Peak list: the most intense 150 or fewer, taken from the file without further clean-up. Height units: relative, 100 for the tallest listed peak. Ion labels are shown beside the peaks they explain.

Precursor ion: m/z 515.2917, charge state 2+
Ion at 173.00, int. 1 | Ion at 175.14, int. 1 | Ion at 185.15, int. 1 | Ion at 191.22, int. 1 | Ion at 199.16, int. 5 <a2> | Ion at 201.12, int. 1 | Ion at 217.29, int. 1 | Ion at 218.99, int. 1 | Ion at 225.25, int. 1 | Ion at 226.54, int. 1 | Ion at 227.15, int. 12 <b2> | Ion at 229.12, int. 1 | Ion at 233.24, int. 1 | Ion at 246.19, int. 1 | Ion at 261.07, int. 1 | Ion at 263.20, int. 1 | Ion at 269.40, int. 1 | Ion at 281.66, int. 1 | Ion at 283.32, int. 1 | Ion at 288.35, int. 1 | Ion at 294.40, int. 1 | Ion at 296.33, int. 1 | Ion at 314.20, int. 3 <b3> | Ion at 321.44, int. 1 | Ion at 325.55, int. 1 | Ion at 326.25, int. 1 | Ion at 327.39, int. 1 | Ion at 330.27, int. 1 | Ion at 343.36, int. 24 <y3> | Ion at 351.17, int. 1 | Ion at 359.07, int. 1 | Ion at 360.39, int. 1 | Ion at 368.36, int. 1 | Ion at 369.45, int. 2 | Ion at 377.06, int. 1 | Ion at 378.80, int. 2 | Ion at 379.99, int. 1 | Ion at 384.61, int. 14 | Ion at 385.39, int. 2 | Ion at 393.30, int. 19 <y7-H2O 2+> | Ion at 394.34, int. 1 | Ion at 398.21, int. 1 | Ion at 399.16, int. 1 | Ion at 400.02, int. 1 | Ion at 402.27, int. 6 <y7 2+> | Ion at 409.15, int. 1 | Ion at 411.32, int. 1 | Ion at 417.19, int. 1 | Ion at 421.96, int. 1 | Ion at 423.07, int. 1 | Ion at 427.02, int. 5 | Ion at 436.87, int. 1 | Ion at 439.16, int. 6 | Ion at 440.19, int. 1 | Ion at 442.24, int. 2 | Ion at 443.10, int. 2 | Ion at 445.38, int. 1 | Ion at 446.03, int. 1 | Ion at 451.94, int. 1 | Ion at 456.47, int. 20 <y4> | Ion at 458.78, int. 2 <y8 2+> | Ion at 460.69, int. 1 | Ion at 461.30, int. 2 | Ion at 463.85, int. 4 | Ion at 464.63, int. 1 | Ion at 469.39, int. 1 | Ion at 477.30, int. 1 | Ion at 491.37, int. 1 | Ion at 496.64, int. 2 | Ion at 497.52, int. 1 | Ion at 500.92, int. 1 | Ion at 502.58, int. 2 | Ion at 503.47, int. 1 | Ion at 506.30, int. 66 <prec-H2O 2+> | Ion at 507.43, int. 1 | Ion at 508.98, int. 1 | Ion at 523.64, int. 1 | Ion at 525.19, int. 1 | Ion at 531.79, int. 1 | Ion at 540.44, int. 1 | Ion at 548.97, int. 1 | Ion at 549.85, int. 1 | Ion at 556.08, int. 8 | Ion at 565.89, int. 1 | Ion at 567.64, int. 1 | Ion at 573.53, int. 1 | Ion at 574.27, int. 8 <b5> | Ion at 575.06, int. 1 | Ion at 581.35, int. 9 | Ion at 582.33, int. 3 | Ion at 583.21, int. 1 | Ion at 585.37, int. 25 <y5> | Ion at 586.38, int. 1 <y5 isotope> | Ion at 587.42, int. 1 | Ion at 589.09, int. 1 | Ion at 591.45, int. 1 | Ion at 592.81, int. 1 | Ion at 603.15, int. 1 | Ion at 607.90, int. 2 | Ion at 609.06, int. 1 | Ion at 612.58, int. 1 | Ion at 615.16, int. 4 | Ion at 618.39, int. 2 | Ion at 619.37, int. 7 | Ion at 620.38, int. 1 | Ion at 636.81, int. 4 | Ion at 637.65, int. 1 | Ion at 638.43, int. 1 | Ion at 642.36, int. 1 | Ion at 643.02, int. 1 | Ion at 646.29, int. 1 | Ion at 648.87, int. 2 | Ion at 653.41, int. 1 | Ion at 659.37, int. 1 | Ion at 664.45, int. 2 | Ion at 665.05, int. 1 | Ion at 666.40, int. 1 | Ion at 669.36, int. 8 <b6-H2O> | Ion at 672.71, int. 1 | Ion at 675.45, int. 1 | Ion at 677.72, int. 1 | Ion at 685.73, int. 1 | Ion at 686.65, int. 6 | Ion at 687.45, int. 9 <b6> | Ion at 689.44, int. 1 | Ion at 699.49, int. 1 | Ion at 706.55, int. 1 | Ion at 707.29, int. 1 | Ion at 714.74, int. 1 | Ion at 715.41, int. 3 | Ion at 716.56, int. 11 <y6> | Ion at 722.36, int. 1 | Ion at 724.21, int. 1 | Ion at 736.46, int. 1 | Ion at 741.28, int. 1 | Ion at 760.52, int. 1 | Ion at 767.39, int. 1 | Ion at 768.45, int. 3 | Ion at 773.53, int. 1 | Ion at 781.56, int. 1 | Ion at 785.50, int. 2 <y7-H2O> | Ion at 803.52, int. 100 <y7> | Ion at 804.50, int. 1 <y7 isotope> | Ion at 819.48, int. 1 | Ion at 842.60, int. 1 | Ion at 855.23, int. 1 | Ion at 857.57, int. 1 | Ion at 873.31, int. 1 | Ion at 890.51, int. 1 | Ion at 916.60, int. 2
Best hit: LLSMELPAR (99%)
Formula: C45H80N12O13S | Calculated monoisotopic mass: 1028.5689 Da | Precursor mass error: -0.0 ppm | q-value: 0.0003 | Precursor neutral mass: 1028.569 Da

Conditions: The sample under study is from Oryza sativa. Sample conditions: material: undifferentiated cultured cells; extract: tryptic digest. The protease here was trypsin. Acquired on LTQ Orbitrap. MS2 resolution: low (0.5 m/z tolerance).